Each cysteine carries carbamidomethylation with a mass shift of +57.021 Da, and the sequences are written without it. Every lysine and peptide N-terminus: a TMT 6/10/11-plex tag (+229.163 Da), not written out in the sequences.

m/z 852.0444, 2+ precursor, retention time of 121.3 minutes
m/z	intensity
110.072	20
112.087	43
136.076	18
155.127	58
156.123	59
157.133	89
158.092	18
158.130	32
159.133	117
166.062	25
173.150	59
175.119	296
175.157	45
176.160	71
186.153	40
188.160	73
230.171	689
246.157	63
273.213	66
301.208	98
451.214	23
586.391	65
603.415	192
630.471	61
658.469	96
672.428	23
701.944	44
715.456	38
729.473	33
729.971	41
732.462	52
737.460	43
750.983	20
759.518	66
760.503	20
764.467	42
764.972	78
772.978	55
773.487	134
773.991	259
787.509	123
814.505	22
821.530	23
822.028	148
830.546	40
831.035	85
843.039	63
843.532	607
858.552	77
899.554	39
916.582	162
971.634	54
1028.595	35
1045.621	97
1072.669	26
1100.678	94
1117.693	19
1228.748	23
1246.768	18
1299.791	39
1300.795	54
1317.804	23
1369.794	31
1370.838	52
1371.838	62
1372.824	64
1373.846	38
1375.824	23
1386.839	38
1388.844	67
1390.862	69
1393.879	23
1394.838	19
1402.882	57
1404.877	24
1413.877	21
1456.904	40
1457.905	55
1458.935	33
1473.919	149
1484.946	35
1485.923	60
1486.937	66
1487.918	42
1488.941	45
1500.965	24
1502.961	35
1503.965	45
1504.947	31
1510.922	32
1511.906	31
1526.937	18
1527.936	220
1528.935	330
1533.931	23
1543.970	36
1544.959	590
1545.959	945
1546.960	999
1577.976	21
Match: AKEALEKAR, probability 99%
Calculated monoisotopic mass: 1702.0710 Da
Mass error: +1.9 ppm
Explained intensity: 34%
Cleavages seen: 8 of 8
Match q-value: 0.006
Protein match: Lupus La protein homolog (Ssb, P32067)
Location: 278-286
Observed mass: 1702.074 Da
Order taken from the database: none
Peak assignments: [(112.087, "imm. R-NH3"), (158.092, "y1-NH3+"), (175.119, "y1+"), (230.171, "whole tag"), (246.157, "y2+"), (273.213, "a1+"), (301.208, "b1+"), (586.391, "y3-NH3+"), (603.415, "y3+"), (630.471, "a2+"), (658.469, "b2+"), (701.944, "y8++"), (729.473, "b7++"), (729.971, "b7++ iso1"), (732.462, "y4+"), (759.518, "a3+"), (787.509, "b3+"), (843.039, "precursor-H2O++"), (843.532, "precursor-NH3++"), (858.552, "b4+"), (899.554, "y6-NH3+"), (916.582, "y6+"), (971.634, "b5+"), (1028.595, "y7-NH3+"), (1045.621, "y7+"), (1100.678, "b6+"), (1402.882, "y8+")]

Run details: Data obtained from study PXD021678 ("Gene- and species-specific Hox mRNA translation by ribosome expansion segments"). The sample is from Mus musculus. Experimental condition: strain: C3H/10T1/2; material: cell lysate; extract: 4xS1m aptamer RNA pulldown, RNase A eluate. Protein cleavage by trypsin. Tandem mass spectra were obtained on LTQ Orbitrap Elite by means of HCD fragmentation.